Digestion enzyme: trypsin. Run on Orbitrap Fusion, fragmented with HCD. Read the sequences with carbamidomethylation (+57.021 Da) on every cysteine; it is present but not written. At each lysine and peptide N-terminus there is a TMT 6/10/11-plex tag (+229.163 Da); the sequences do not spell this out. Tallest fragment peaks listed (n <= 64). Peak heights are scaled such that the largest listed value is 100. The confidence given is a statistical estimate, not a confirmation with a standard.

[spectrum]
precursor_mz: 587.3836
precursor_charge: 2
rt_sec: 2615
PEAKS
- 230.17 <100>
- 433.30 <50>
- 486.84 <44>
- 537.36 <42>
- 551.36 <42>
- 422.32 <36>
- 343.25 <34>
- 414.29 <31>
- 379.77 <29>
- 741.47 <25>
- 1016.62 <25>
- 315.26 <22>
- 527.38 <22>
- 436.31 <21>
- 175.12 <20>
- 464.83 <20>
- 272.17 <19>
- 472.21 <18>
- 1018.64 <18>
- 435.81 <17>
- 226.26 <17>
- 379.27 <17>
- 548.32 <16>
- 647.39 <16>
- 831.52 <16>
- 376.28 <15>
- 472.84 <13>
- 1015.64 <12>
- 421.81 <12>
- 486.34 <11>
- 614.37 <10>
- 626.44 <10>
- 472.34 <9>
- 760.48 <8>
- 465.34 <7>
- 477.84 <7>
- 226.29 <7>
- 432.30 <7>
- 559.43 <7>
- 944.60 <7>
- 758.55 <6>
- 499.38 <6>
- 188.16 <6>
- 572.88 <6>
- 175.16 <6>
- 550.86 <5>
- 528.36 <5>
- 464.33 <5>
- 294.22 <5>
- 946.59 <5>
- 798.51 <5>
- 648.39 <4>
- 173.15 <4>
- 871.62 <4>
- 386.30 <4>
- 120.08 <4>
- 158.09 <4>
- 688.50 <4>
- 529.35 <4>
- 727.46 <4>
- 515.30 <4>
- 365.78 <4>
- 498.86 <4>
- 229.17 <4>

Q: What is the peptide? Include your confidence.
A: LALVN[+0.9840]GK
Confidence in the match: near certain, 99%

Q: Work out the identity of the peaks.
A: 230.17 [whole tag], 315.26 [a1], 343.25 [b1], 376.28 [y1], 386.30 [a2], 414.29 [b2], 433.30 [y2], 499.38 [a3], 527.38 [b3], 548.32 [y3], 626.44 [b4], 647.39 [y4], 741.47 [b5], 760.48 [y5], 831.52 [y6]

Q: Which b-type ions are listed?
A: b1, b2, b3, b4 and b5.

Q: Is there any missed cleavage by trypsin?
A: No missed sites.

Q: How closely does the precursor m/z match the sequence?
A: The theoretical value, m/z 587.3840, yields a relative error of -0.7 ppm.

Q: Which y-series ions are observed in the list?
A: y1, y2, y3, y4, y5 and y6.